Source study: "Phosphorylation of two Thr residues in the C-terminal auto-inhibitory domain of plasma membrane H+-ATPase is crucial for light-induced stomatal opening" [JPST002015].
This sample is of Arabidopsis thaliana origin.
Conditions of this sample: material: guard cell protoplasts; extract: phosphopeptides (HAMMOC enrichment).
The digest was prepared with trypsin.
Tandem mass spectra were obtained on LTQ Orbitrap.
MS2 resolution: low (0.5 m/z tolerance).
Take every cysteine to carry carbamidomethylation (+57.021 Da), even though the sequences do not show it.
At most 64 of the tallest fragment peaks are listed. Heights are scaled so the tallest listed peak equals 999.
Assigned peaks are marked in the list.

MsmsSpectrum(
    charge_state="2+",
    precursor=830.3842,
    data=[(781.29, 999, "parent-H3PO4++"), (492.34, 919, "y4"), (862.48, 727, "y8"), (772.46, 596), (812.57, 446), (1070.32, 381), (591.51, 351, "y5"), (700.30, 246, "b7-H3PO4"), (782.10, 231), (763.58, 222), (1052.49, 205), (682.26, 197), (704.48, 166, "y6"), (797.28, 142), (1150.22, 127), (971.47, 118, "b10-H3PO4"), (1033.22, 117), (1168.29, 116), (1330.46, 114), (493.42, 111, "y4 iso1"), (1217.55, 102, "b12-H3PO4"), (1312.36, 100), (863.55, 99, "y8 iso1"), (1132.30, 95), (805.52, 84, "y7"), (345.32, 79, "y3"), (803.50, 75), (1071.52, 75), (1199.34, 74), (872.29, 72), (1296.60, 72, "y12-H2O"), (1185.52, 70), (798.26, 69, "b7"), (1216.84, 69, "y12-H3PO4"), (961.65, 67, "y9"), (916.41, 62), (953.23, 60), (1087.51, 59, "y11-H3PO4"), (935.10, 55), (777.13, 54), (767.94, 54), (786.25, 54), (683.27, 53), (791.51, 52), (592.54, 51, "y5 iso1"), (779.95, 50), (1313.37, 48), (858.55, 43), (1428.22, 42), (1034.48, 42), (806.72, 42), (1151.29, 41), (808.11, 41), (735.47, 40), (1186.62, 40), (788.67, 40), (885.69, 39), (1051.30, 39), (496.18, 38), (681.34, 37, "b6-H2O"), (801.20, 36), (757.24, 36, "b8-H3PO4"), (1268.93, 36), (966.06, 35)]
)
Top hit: ESEEGS(+79.97)VGTLVFLGR (confidence 90%); alternatively ES(+79.97)EEGSVGTLVFLGR (confidence 10%)
The peaks do not settle the modification site.
Molecular formula: C68H111N18O28P
Precursor error: -0.9 ppm
Matched intensity: 49%
Residues whose order the peaks leave open: E1-S6, L13-R15